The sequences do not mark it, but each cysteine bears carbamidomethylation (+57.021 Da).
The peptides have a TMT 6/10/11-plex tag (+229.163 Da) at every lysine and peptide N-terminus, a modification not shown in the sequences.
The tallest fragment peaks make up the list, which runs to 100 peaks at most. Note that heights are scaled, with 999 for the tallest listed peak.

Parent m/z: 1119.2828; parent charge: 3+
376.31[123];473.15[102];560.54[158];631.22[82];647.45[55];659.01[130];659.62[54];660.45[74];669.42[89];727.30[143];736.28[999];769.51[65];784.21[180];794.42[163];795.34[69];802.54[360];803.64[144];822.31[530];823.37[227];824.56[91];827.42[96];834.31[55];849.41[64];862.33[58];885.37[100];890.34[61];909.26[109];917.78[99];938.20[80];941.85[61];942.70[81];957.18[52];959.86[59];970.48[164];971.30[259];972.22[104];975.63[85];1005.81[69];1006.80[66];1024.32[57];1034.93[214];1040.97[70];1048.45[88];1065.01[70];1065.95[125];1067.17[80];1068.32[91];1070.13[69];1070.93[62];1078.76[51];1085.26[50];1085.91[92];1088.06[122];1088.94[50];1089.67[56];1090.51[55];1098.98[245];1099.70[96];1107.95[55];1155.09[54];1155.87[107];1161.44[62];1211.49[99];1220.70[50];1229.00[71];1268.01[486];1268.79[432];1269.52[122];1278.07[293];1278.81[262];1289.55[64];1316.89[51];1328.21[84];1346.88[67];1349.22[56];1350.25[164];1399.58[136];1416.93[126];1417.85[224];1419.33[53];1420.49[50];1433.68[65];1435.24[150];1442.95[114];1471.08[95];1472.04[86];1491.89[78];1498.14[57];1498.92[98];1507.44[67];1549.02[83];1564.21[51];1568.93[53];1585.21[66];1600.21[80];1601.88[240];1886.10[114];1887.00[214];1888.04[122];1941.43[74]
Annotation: 376.31 = y1+ +K | 560.54 = y3+ +AI | 802.54 = y5+ +IE | 917.78 = y6+ +D | 1471.08 = y9+ +KPV | 736.28 = y9++ | 970.48 = y13++ | 1034.93 = y15++ +GA | 1070.13 = y16++ +A | 1098.98 = y17++ +G | 1155.09 = y18++ +L | 1268.01 = y20++ +PQ | 1349.22 = y21++ +Y | 473.15 = b2+ +DQ | 822.31 = b4+ +WY | 1416.93 = b11+ | 1886.10 = b15+ | 1278.07 = b19++ | 1568.93 = y10-NH3+ | 1089.67 = y17-H2O++ | 631.22 = a3+ | 794.42 = a4+ | 803.64 = y5+ isotope | 823.37 = b4+ isotope | 1472.04 = y9+ isotope
Likeliest peptide: DQWYPQLGAGAPAWDKPVDIEAIK - 99%
Theoretical neutral mass: 3354.8221 Da
Precursor error: +1.3 ppm
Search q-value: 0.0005
Source protein: 6-deoxyerythronolide-B synthase EryA1 (PAPYR_2110, A0ABQ8UUU9)
Residues: 3566-3589
Taxon: Paratrimastix pyriformis
Observed mass: 3354.827 Da

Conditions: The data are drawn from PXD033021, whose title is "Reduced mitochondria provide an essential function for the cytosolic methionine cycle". Taxon: Paratrimastix pyriformis. Conditions of this sample: material: cells; tmt channels: differential centrifugation subcellular fractions (LOPIT). The digestion used trypsin. Mass spectrometer Orbitrap Fusion, fragmentation CID. Fragment tolerance: 0.5 m/z.